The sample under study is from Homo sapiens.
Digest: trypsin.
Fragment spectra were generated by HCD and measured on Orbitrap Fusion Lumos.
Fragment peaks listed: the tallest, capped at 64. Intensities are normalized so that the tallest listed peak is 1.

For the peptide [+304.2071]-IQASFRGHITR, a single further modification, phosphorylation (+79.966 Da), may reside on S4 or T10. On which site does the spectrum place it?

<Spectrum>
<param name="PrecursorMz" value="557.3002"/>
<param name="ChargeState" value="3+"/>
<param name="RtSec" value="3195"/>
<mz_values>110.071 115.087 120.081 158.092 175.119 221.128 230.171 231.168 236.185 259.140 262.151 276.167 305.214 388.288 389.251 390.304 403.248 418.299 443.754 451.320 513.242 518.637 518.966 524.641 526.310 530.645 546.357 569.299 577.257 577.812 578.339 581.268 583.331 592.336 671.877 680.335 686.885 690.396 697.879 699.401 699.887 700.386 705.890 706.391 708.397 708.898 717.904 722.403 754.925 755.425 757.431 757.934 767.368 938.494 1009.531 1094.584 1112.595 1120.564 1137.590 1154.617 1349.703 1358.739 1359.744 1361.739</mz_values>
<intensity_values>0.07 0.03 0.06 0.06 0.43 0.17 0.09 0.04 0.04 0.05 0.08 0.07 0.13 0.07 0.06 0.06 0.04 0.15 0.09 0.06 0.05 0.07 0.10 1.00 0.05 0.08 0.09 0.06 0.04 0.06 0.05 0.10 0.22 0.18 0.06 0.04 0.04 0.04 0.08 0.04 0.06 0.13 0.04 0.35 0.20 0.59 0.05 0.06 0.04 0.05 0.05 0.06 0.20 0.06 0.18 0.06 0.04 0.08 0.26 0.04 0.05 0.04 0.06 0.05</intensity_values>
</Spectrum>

The modification must be on S4, not on T10, to fit y2 at 276.167, y7++ at 443.754 and y5 at 583.331. The site is S4, and the peptide is written [+304.2071]-IQAS[+79.9663]FRGHITR.

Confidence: 99%
Fragment matches:
| m/z | ion |
|---|---|
| 524.641 | precursor-H3PO4+++ |
| 175.119 | y1 |
| 583.331 | y5 |
| 767.368 | b4-NH3 |
| 592.336 | b8-H3PO4++ |
| 418.299 | b1 |
| 305.214 | cleaved tag |
| 443.754 | y7++ |
| 546.357 | b2 |
| 110.071 | imm. H |
| 276.167 | y2 |
| 120.081 | imm. F |
| 722.403 | y6-NH3 |
| 158.092 | y1-NH3 |
| 389.251 | y3 |
| 390.304 | a1 |
| 577.812 | y10-H3PO4++ |
| 526.310 | y4 |
| 259.140 | y2-NH3 |
| 1154.617 | y10-H3PO4 |
| 699.401 | b10-H3PO4++ |